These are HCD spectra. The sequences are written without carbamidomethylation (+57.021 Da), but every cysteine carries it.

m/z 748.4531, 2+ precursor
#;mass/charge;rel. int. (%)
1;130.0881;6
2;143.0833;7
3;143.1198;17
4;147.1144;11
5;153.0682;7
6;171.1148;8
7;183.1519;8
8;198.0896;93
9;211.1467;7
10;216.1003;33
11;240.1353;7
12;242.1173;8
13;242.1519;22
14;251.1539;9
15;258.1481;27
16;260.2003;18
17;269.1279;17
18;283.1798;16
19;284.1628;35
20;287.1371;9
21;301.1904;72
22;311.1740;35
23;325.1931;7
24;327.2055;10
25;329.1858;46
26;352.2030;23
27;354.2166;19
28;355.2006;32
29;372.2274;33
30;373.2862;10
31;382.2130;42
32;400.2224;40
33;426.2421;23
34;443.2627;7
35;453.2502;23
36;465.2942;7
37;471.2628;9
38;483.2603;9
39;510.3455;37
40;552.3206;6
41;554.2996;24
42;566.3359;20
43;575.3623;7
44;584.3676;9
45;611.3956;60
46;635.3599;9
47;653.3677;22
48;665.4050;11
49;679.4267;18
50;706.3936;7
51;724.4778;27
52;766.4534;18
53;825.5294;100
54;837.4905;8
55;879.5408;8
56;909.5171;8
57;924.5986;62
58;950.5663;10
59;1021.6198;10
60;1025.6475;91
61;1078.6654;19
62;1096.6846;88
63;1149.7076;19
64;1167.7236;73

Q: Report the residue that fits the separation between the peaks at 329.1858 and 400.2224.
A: The difference is 71.0366, which corresponds to alanine (A), residue mass 71.0371.

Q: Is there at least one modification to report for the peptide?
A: None.

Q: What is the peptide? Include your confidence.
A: ASGLAATVTITHLLK - 0.99

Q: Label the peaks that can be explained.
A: y1 +K (147.1144) | y2 +L (260.2003) | y3 +L (373.2862) | y4 +H (510.3455) | y5 +T (611.3956) | y6 +I (724.4778) | y7 +T (825.5294) | y8 +V (924.5986) | y9 +T (1025.6475) | y10 +A (1096.6846) | y11 +A (1167.7236) | y11²⁺ (584.3676) | b3 +ASG (216.1003) | b4 +L (329.1858) | b5 +A (400.2224) | b6 +A (471.2628) | y1-NH3 (130.0881) | y10-H2O (1078.6654) | y11-H2O (1149.7076) | y11-H2O²⁺ (575.3623) | b3-H2O (198.0896) | b4-H2O (311.1740) | b5-H2O (382.2130) | b6-H2O (453.2502) | b7-H2O (554.2996) | b8-H2O (653.3677) | a4 (301.1904) | a5 (372.2274) | internal-AA (143.0833) | internal-GL-CO (143.1198) | internal-GL (171.1148) | internal-SGL-H2O (240.1353) | internal-GLA (242.1519) | internal-HL (251.1539) | internal-SGL (258.1481) | internal-ITH (352.2030)